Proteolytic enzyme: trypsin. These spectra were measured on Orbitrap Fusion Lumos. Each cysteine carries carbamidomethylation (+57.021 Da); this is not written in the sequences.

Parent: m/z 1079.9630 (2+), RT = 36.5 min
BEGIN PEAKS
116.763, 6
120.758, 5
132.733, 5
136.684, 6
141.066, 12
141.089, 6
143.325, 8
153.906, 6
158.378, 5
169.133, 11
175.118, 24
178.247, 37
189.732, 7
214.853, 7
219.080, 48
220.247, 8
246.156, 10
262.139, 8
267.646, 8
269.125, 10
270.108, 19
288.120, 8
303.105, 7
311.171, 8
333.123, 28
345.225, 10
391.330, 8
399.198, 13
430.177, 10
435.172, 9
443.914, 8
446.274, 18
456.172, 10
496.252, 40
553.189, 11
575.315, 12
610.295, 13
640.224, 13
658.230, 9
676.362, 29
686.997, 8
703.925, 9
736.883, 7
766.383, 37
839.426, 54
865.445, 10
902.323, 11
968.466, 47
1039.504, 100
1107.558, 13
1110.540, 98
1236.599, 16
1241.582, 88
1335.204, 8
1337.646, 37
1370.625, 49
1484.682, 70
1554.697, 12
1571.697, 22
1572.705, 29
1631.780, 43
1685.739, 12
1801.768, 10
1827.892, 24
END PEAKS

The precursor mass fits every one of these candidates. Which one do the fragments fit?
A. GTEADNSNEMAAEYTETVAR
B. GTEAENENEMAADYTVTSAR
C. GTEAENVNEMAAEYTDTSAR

A - GTEADNSNEMAAEYTETVAR.

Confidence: firm, 99%
Peak annotations: 141.066 is b2-H2O; 175.118 is y1; 246.156 is y2; 270.108 is b3-H2O; 288.120 is b3; 345.225 is y3; 446.274 is y4; 456.172 is b5-H2O; 575.315 is y5; 658.230 is b7-NH3; 676.362 is y6; 839.426 is y7; 968.466 is y8; 1039.504 is y9; 1110.540 is y10; 1241.582 is y11; 1370.625 is y12; 1571.697 is y14; 1572.705 is y14 13C; 1685.739 is y15
Probable second peptide in the scan: M(+15.99)ANPVFFTENQVGVNPHDK (2+), giving 219.080 is b2; 262.139 is y2; 333.123 is b3; 399.198 is y3; 430.177 is b4; 496.252 is y4; 610.295 is y5; 766.383 is y7; 1107.558 is y10; 1236.599 is y11; 1337.646 is y12; 1631.780 is y14; 1827.892 is y16